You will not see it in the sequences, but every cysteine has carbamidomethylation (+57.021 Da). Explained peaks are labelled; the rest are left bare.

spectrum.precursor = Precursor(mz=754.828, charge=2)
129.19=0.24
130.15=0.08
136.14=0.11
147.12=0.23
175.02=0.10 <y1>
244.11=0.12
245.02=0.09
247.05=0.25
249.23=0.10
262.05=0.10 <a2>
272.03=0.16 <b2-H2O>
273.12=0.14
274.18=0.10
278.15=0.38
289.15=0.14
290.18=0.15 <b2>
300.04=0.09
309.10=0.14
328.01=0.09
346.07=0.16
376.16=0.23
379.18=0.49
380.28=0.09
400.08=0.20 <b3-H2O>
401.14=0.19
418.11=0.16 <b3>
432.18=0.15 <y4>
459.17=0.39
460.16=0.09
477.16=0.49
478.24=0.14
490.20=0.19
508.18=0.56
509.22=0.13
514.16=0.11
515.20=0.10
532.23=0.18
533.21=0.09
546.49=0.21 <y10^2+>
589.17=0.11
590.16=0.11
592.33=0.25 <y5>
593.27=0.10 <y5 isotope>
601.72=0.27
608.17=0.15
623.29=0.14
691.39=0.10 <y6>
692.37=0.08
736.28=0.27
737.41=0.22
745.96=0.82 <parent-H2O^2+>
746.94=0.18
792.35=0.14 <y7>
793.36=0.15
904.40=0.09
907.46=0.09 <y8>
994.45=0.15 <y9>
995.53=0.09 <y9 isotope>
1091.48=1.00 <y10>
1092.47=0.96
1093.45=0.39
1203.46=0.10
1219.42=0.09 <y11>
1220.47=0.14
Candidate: Q(deam)CQPSDTVCASVR
Reliability: leaning
Next best: QCQ(deam)PSDTVCASVR (doubtful)
The peaks do not settle the modification site.
Protein: Lymphocyte antigen 6H (LY6H, O94772)
Protein positions: 44-56
Taxon: Homo sapiens

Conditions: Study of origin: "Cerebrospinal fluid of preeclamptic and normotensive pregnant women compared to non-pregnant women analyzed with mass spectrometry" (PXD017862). The sample derives from Homo sapiens. Recorded for this sample: material: cerebrospinal fluid. Enzyme used for proteolysis: trypsin. Data were collected with HCD fragmentation on Orbitrap Fusion Lumos. MS2 resolution: low (0.5 m/z tolerance).